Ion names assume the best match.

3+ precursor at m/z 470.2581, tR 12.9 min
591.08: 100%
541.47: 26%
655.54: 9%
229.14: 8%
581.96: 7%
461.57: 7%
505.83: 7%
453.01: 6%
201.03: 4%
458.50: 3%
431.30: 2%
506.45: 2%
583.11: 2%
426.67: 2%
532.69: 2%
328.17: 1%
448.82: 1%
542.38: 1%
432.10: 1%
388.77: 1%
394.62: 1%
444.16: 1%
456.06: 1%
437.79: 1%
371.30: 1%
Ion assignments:
m/z 505.83: y11++
m/z 541.47: y12++
m/z 591.08: y13++
m/z 655.54: y14++
m/z 229.14: b2
m/z 581.96: y13-H2O++
m/z 201.03: a2
Matches:
1) VEVAAGHGAGKPTSK (highly likely)
Modified residues: none | Calculated mass: 1407.7470 Da | Error: +3.9 ppm | Backbone bonds with an ion: 4 of 14 | Precursor neutral mass: 1407.752 Da | Residues whose order the peaks leave open: A5-K15

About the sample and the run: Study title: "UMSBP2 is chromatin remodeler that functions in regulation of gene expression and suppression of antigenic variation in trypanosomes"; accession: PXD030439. The biological material was derived from Trypanosoma brucei. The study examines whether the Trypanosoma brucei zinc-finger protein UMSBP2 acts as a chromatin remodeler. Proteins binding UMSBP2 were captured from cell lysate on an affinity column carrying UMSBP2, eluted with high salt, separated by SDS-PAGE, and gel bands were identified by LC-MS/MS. Cell lysate passed over TbUMSBP2 affinity column; high-salt eluates separated by SDS-PAGE, bands excised and trypsin-digested; peptides analysed by LC-MS/MS on LTQ Orbitrap. The sample: material: cell lysate; treatment: affinity pull-down with TbUMSBP2 bait; extract: high-salt eluate, SDS-PAGE gel band, tryptic digest. Peptides were generated by digestion with trypsin. Fragmentation by CID; spectra measured on LTQ Orbitrap. Low-resolution MS/MS; allow 0.5 m/z on fragment masses.